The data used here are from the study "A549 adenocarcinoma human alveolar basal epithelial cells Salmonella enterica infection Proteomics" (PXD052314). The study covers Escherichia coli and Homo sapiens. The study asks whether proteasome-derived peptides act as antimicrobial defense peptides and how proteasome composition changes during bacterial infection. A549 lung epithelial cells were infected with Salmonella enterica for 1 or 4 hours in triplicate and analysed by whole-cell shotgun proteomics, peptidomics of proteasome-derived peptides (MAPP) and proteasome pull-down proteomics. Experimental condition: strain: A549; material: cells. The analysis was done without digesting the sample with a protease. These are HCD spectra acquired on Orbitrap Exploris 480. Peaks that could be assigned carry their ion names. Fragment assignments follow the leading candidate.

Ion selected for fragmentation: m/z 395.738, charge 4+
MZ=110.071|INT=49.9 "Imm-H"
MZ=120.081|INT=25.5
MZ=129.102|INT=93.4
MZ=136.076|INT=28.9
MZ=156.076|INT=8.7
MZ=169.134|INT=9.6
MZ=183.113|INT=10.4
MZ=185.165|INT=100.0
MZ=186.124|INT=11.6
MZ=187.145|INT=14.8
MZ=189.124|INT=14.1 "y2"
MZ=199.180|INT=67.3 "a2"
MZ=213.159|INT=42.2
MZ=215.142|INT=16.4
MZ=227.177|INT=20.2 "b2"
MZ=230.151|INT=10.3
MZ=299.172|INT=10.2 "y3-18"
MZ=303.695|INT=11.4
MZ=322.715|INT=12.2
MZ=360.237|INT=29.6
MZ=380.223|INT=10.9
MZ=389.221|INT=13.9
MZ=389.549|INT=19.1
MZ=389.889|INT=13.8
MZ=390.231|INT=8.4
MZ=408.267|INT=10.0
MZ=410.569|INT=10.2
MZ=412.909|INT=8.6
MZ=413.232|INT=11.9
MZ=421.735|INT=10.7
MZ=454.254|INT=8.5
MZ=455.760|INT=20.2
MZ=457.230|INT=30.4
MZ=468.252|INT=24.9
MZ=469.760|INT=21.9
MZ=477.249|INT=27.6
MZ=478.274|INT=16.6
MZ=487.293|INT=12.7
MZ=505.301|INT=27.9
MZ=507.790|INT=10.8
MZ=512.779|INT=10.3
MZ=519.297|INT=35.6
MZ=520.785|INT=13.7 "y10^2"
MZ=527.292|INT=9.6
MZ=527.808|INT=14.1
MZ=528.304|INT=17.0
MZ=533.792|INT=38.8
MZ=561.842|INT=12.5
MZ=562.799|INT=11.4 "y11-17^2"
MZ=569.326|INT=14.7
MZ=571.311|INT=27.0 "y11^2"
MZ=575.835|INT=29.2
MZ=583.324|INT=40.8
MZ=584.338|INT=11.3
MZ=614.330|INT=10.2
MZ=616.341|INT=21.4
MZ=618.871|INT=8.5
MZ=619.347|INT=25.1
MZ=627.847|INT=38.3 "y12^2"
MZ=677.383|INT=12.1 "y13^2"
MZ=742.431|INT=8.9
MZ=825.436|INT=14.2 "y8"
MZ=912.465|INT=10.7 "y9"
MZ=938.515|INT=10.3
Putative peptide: IIVLTKSGRSAHQVA (prob. 0.99)
Modifications: none
Formula: C69H122N22O20
Calculated monoisotopic mass: 1578.9206 Da
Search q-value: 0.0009
Source protein: Pyruvate kinase PKM (PKM, P14618)
Location: 428-442
Protein's organism: Homo sapiens
Order taken from the database: G8-Q13, V14-A15